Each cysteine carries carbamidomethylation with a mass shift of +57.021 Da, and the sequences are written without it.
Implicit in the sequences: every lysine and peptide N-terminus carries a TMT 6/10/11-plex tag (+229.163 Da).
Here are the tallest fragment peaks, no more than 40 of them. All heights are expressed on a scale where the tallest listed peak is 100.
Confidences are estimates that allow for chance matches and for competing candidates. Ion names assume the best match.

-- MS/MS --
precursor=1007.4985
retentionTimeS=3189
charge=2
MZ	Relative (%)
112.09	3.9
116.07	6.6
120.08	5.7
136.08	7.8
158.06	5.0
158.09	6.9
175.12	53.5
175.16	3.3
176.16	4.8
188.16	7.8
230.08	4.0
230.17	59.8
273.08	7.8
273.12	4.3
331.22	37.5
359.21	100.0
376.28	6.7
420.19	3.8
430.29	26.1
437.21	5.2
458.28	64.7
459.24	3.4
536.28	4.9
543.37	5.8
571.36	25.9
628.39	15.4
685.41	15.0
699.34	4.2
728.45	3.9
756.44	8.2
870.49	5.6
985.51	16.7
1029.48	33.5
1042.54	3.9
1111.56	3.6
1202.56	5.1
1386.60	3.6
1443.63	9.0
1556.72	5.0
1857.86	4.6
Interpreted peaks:
112.09: immonium R-NH3
120.08: immonium F
136.08: immonium Y
158.09: y1-NH3
175.12: y1
230.08: int. ND
230.17: whole tag
273.12: y2-NH3
331.22: a1
359.21: b1
420.19: y3-NH3
430.29: a2
437.21: y3
458.28: b2
536.28: y4
543.37: a3
571.36: b3
628.39: b4
685.41: b5
699.34: y5
728.45: a6
756.44: b6
870.49: b7
985.51: b8
1029.48: y8
1042.54: b9
1202.56: b10
1386.60: y12
1443.63: y13
1556.72: y14
Rank 1: EVLGGANDGCLYVFDR
Conf.: 0.99
Modifications: only the fixed ones | Calculated monoisotopic mass: 2012.9829 Da | Error: -0.2 ppm | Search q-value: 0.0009 | Observed mass: 2012.982 Da | Residues the ladder does not order: F14-D15

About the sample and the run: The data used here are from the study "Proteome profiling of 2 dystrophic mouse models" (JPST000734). Origin (species): Mus musculus. Sample details: strain: C57BL/6 background; material: tibialis anterior muscle; health: mixed: healthy and Duchenne muscular dystrophy models; time: 16 weeks of age; multiplexed genotypes: wild type, mdx, mdx52 (3 mice each); fraction: IEF fraction 14. Protein cleavage by trypsin. Peptides were fragmented with HCD and the spectra were recorded on Q Exactive.